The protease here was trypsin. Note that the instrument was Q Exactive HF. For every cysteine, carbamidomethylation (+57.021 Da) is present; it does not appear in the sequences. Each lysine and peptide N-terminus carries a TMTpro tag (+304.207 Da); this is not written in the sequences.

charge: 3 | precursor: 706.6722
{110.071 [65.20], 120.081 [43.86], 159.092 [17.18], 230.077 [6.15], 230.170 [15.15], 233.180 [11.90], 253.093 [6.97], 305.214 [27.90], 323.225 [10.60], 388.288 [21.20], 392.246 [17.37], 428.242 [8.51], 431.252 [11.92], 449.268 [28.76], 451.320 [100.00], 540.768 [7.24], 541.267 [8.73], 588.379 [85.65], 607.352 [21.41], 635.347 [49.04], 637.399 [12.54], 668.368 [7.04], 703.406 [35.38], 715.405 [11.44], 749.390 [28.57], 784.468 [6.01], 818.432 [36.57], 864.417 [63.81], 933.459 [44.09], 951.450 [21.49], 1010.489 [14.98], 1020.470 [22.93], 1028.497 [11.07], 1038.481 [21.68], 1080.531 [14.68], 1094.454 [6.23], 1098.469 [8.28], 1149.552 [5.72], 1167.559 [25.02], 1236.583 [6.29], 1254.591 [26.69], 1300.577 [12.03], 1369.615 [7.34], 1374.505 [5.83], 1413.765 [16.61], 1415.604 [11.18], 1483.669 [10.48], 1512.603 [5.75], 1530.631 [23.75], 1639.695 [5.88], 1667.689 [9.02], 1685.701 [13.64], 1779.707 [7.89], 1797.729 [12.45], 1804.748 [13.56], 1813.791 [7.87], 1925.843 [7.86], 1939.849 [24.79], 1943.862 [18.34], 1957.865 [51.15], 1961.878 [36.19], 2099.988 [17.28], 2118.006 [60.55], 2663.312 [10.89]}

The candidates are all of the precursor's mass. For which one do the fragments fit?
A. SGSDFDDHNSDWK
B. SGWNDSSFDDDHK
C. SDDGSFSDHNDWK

SGWNDSSFDDDHK, candidate B.

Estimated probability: 0.99
Explained peaks: y1 (451.320), y2 (588.379), y3 (703.406), y4 (818.432), y5 (933.459), y6 (1080.531), y6^2 (540.768), y7 (1167.559), y8 (1254.591), y9 (1369.615), y10 (1483.669), b1 (392.246), b2 (449.268), b3 (635.347), b4 (749.390), b5 (864.417), b6 (951.450), b7 (1038.481), b9 (1300.577), b10 (1415.604), b11 (1530.631), b12 (1667.689), y7-18 (1149.552), y8-18 (1236.583), b2-18 (431.252), b7-18 (1020.470), a3 (607.352), a7 (1010.489), a12 (1639.695), p (2118.006), internal-ND (230.077), internal-DH (253.093), imm(H) (110.071), imm(F) (120.081), imm(W) (159.092), intact tag (305.214), y6^2+i (541.267)